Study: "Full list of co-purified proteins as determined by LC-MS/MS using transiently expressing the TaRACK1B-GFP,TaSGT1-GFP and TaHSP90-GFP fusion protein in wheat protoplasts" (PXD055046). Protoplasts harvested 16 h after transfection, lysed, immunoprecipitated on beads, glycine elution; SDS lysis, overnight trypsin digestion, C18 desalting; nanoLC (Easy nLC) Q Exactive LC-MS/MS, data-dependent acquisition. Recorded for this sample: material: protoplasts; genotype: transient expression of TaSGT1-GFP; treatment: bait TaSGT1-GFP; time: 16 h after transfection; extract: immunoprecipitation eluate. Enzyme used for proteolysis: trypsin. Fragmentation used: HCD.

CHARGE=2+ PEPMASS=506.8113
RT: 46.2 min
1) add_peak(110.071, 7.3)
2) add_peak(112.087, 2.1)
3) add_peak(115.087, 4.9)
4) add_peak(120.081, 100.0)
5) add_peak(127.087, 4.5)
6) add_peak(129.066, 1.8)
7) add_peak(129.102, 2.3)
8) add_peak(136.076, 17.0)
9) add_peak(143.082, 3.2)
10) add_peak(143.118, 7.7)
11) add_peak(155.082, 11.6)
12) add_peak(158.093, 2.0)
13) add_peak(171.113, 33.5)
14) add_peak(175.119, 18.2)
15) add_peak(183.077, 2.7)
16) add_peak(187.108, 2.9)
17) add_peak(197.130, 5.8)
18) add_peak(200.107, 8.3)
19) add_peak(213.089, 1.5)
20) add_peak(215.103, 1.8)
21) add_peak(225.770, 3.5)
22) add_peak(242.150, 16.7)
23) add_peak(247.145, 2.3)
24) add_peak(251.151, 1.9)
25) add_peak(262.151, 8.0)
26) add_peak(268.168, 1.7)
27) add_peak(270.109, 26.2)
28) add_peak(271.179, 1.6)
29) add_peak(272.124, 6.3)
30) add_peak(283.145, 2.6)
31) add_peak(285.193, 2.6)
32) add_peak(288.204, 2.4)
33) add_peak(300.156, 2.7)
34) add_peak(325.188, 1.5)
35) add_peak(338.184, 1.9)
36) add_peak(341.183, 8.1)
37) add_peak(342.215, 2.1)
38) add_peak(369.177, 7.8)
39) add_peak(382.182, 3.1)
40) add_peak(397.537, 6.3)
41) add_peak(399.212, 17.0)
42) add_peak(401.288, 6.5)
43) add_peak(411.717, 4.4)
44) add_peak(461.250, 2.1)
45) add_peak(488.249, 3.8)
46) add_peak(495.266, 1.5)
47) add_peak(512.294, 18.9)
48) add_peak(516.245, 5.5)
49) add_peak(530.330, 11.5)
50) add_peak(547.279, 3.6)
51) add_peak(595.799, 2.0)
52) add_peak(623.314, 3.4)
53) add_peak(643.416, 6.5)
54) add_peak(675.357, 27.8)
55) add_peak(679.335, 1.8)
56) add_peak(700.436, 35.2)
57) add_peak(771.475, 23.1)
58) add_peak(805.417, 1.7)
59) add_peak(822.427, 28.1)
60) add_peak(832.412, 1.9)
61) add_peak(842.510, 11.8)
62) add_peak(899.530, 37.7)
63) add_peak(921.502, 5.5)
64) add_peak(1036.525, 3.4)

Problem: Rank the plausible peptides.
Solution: LGAAGLELLR
Est. probability: 99%
Other possibilities: none

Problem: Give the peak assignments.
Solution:
y9: 899.530
y6: 700.436
b2: 171.113
y7: 771.475
y1: 175.119
b3: 242.150
y8: 842.510
y4: 530.330
a2: 143.118
y5: 643.416
y3: 401.288
int. GLE: 300.156
y2: 288.204
R-NH3 immonium: 112.087
y1-NH3: 158.093
y2-NH3: 271.179